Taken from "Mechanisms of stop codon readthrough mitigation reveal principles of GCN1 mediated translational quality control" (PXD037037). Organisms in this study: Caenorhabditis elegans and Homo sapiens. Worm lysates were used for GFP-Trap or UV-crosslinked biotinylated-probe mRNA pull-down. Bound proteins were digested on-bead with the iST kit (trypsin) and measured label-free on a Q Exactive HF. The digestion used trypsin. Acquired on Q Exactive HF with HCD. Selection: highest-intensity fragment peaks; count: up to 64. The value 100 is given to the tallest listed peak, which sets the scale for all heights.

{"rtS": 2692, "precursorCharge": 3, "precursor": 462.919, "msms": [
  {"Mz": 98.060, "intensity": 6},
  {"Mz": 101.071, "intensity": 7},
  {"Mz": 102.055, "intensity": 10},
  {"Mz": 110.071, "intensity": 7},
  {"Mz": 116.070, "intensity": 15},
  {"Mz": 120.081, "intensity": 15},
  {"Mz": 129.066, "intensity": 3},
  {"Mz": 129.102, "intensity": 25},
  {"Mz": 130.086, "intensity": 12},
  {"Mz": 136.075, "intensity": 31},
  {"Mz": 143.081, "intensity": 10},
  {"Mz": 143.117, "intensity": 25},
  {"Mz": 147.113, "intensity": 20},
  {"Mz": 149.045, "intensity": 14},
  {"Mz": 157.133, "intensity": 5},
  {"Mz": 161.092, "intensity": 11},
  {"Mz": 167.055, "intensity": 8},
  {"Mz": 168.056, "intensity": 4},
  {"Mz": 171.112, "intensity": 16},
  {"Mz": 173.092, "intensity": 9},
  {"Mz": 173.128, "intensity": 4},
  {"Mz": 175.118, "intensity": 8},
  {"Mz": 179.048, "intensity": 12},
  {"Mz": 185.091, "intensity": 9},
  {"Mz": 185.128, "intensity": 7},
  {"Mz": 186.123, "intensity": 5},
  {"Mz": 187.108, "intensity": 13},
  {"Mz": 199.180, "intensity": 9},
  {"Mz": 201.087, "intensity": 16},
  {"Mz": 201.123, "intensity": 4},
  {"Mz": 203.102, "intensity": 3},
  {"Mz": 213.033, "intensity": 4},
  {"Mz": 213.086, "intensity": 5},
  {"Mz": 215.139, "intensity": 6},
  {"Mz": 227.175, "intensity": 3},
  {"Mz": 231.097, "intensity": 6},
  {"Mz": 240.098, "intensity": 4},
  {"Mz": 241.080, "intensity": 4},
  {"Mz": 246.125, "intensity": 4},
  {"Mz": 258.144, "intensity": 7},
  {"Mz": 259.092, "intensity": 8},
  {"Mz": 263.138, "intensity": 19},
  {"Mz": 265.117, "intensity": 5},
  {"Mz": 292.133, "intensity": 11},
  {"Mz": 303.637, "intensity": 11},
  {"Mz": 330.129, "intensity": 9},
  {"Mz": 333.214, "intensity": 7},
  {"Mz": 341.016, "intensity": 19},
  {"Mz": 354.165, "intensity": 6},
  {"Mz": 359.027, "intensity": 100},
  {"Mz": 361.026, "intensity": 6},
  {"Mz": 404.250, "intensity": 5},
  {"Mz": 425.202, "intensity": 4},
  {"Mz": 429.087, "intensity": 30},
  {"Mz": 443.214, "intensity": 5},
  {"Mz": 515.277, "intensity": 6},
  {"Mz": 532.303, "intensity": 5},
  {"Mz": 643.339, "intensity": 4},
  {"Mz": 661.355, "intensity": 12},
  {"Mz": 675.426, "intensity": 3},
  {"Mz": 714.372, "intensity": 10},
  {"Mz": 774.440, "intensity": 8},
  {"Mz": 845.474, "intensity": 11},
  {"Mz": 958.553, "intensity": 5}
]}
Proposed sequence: VAEELALEQAK[+58.0055]K
Match probability: 75%
Alternative assignments: none close
What each peak is: 101.071 -> Imm-Q, 102.055 -> Imm-E, 129.102 -> y1-H2O+, 130.086 -> y1-NH3+, 143.117 -> a2+, 147.113 -> y1+, 171.112 -> b2+, 258.144 -> y4-NH3++, 330.129 -> internal AEE, 333.214 -> y2+, 404.250 -> y3+, 443.214 -> internal AEEL, 515.277 -> y4-NH3+, 532.303 -> y4+, 643.339 -> y5-H2O+, 661.355 -> y5+, 774.440 -> y6+, 845.474 -> y7+, 958.553 -> y8+